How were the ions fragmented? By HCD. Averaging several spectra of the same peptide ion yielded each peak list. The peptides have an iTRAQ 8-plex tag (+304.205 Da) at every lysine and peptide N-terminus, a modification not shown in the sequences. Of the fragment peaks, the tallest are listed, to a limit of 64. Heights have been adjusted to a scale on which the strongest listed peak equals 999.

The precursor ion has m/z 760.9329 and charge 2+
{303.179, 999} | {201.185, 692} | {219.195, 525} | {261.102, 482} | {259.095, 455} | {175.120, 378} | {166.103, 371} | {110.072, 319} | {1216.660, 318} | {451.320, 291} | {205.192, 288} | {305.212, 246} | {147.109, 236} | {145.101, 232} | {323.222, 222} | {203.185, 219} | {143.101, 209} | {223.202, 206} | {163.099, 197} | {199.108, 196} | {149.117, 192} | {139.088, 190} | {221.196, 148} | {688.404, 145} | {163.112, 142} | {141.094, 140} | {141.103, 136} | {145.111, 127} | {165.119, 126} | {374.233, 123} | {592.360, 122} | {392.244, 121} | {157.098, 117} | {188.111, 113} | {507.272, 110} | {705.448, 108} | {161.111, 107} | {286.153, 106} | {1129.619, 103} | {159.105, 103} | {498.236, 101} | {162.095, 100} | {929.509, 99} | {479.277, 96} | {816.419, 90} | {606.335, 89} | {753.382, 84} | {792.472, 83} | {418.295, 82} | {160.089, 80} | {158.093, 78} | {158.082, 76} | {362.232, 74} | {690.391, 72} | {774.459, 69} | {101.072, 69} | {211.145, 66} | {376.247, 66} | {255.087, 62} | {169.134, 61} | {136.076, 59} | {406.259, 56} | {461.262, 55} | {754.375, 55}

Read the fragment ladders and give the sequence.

The precursor ion at m/z 760.9329 carries charge 2+, so its neutral mass is 1519.851 Da.

From the C-terminus, the y series, with water plus one proton (19.018) as its origin:
y1 175.120: +156.102 = R
y2 303.179: +128.059 = Q
y? 816.419: +513.240 = an unassigned stretch
y? 929.509: +113.090 = L/I
y? 1129.619: +200.110 = a gap, perhaps L/I + S, or T + V
Remainder from the last y ion to MH+: 391.24 = S with the terminal +304.21

Stepping through the b ions from the N-terminus, beginning from a proton (1.007):
b1 392.244: +391.237 = S with the terminal +304.21
b2 479.277: +87.033 = S
b3 592.360: +113.083 = L/I
b4 705.448: +113.088 = L/I
b5 792.472: +87.024 = S

Between the cleavages of b 792.472 and y 303.179, by the precursor mass: 426.21 = an unassigned stretch

Together the steps give SSLLS[gap 426.21]QR, with each open stretch written as its mass. Mass does not tell L from I, so L stands for either.

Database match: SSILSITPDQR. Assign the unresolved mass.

426.21 Da is ITPD, whose residues add up to 426.211.
The peptide's calculated mass is 1519.851 Da.

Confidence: almost certain, 99%
Labelled peaks: 303.18 y2 | 175.12 y1 | 305.21 cleaved tag | 592.36 b3 | 392.24 b1 | 705.45 b4 | 286.15 y2-NH3 | 1129.62 y10 | 498.24 y4-NH3 | 929.51 y8 | 479.28 b2 | 816.42 y7 | 792.47 b5 | 158.09 y1-NH3 | 774.46 b5-H2O | 101.07 imm Q | 461.26 b2-H2O